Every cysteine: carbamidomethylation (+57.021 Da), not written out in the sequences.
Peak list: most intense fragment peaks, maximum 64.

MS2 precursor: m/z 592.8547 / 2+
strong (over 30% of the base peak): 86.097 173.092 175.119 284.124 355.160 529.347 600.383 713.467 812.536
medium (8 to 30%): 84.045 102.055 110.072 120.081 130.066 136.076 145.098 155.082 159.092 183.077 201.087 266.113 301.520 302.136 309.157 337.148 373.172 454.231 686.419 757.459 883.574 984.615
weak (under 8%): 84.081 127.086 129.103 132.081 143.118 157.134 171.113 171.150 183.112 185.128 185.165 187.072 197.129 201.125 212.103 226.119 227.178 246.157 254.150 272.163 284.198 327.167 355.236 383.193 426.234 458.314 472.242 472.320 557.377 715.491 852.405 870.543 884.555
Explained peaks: y1 +R at 175.119; y2 +A at 246.157; y4 +LL at 472.320; y5 +G at 529.347; y6 +A at 600.383; y7 +L at 713.467; y8 +V at 812.536; y9 +A at 883.574; y10 +T at 984.615; b2 +EA at 201.087; b3 +T at 302.136; b4 +A at 373.172; b5 +V at 472.242; b2-H2O at 183.077; b3-H2O at 284.124; b4-H2O at 355.160; b5-H2O at 454.231; a1 at 102.055; a2 at 173.092; internal-AV-CO at 143.118; internal-LA-CO at 157.134; internal-AV at 171.113; internal-LA at 185.128; internal-LL at 227.178; internal-TAV-H2O at 254.150; internal-TAV at 272.163; internal-AVL at 284.198; internal-AVLA at 355.236; immonium E-H2O at 84.045; immonium L/I at 86.097
Plausible peptides:
1) EATAVLAGLLAR 0.99
Elemental formula: C52H93N15O16
Calculated mass: 1183.6925 Da
Precursor error: +2.0 ppm
Explained intensity: 69%
Backbone bonds with an ion: 9 of 11
Further peaks fit a co-eluting peptide: EGELAEVLGLR (2+, m/z 593.33): b2 at 187.072; y5 at 557.377; y6 at 686.419; y7 at 757.459; y8 at 870.543

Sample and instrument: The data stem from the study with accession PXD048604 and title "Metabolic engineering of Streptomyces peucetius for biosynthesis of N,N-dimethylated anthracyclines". The sample originates from Streptomyces peucetius subsp. caesius. The protease used was trypsin. MS instrument: Q Exactive HF | fragmentation: HCD.